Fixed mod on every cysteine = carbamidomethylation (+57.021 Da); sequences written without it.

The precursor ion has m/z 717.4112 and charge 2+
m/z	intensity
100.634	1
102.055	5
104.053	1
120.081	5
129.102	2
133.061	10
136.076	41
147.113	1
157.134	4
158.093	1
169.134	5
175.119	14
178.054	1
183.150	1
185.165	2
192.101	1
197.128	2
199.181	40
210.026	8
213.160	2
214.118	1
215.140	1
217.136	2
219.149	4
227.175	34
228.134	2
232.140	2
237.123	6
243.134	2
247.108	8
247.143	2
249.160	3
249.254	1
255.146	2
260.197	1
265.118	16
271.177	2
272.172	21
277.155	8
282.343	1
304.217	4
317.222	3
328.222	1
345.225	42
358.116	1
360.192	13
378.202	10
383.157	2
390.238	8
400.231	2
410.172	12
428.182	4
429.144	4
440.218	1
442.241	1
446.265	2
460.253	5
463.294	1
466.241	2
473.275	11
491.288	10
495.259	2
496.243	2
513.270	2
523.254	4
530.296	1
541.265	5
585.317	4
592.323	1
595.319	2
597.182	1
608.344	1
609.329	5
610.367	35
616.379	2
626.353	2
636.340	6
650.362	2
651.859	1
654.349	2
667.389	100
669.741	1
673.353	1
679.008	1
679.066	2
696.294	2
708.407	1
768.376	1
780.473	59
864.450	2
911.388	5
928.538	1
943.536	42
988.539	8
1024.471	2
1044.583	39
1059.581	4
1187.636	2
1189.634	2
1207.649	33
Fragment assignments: Y immonium 136.076, y1-NH3 158.093, y1 175.119, a2 199.181, b2 227.175, internal YT-CO 237.123, internal YT-H2O 247.108, internal LY-CO 249.160, y2-NH3 255.146, internal YT 265.118, y2 272.172, internal LY 277.155, internal LYT-H2O 360.192, internal LYT 378.202, b3 390.238, y3 400.231, internal YTY-H2O 410.172, internal YTY 428.182, a4 463.294, b4-H2O 473.275, b4 491.288, internal LYTY 541.265, y10-H2O++ 595.319, y5 610.367, a5 626.353, b5-H2O 636.340, y6-NH3 650.362, y11-H2O++ 651.859, b5 654.349, y6 667.389, precursor-H2O++ 708.407, y7 780.473, y8 943.536, y9 1044.583, y10-H2O 1189.634, y10 1207.649
Plausible peptides: {"LLYTYLGPLQPR": "99%"}
Mods: none
Chemical formula: C69H108N16O17
Theoretical neutral mass: 1432.8078 Da
Error: +0.0 ppm
Explained intensity: 75%
Residues the ladder does not order: P8-L9

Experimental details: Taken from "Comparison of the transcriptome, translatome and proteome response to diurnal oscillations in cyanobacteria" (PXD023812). Sample species: Synechocystis sp. PCC 6803 substr. GT-I. Conditions of this sample: strain: PCC 6803 substrain GT-I; material: cells; medium: BG-11; setting: turbidostat photobioreactor, artificial day-night light regime, 7% CO2. The peptides result from digestion with trypsin. Instrument: Q Exactive HF (fragmentation by HCD).